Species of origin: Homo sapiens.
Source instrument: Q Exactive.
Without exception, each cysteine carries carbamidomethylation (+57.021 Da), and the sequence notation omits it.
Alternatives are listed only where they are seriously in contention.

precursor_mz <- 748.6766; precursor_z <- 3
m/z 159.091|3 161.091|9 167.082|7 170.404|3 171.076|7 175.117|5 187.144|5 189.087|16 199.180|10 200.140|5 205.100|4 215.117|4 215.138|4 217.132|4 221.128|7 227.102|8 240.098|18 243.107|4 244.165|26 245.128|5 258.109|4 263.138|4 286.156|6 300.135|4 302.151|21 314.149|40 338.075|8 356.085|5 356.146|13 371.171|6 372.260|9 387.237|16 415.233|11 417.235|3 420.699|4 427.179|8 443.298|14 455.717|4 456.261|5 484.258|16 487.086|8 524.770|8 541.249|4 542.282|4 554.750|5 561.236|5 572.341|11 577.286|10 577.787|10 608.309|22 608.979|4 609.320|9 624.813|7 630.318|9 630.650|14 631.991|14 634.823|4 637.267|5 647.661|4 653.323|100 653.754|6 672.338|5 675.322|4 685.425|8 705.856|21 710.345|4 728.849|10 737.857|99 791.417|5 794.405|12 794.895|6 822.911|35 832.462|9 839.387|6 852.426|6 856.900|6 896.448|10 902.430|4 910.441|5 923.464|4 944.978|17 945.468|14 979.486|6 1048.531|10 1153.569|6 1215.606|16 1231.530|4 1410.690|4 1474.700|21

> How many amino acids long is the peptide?
A total of 20 residues.

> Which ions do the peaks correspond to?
{"a2": 161.091, "b2-H2O": 171.076, "b2": 189.087, "y2": 244.165, "b3-H3PO4": 258.109, "internal-PFG": 302.151, "b3-H2O": 338.075, "b3": 356.085, "internal-PEE": 356.146, "y3": 372.260, "internal-PFGI": 415.233, "internal-PEEA": 427.179, "y4": 443.298, "y9²⁺": 524.770, "y5": 572.341, "y11²⁺": 624.813, "y17³⁺": 630.318, "y17³⁺ M+1": 630.650, "b7-H3PO4": 672.338, "y6": 685.425, "y13-CH4SO²⁺": 705.856, "y13-H2O²⁺": 728.849, "y13²⁺": 737.857, "y14²⁺": 794.405, "y14²⁺ M+1": 794.895, "y15²⁺": 822.911, "y7": 832.462, "y16²⁺": 896.448, "y17²⁺": 944.978, "y17²⁺ M+1": 945.468, "y18-H3PO4²⁺": 979.486, "y9": 1048.531, "y13": 1474.700}

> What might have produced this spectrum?
STS(ph)PFGIPEEASEM(ox)LEAKPK
P(correct): 0.95